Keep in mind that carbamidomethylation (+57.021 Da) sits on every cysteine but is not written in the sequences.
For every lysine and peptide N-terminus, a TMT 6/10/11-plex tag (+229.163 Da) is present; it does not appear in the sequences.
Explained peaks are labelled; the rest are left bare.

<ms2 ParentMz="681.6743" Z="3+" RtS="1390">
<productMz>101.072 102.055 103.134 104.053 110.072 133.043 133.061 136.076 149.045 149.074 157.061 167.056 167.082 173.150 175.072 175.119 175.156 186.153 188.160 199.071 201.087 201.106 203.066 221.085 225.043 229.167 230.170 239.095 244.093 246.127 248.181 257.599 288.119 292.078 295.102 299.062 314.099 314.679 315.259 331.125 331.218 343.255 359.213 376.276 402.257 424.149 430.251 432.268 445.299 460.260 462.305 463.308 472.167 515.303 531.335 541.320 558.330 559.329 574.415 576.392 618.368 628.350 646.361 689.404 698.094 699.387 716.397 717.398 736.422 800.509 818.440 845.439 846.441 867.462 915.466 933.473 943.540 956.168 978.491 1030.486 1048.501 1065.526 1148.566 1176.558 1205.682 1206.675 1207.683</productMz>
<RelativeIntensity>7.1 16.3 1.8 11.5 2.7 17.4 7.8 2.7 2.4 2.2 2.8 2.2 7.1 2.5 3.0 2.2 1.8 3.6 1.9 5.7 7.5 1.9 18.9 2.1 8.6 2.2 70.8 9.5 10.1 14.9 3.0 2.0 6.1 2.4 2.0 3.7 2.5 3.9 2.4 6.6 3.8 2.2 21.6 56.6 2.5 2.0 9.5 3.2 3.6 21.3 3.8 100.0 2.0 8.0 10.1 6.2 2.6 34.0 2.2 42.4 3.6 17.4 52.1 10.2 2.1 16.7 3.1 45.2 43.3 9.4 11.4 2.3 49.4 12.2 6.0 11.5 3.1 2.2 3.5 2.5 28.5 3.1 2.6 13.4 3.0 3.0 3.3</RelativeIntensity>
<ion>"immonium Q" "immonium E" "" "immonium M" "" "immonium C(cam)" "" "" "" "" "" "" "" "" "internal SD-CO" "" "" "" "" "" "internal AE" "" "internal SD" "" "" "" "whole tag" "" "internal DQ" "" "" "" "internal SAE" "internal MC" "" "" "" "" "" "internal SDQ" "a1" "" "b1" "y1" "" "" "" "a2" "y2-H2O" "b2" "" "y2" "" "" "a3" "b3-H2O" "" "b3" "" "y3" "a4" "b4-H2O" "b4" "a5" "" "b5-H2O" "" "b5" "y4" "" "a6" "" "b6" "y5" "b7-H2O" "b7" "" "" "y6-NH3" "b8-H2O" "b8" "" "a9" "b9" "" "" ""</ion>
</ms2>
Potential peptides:
* ETVSAESDQMCLSK	99%
Monoisotopic mass: 2042.0066 Da | Precursor error: -2.7 ppm | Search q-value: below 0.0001 | Order not fixed by the main ion series: none

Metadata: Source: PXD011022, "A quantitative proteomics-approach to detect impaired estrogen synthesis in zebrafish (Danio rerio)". The sample under study is from Danio rerio. Sample details: material: testis; time: 21 days exposure. Proteins were cut into peptides with trypsin. Measured on Q Exactive.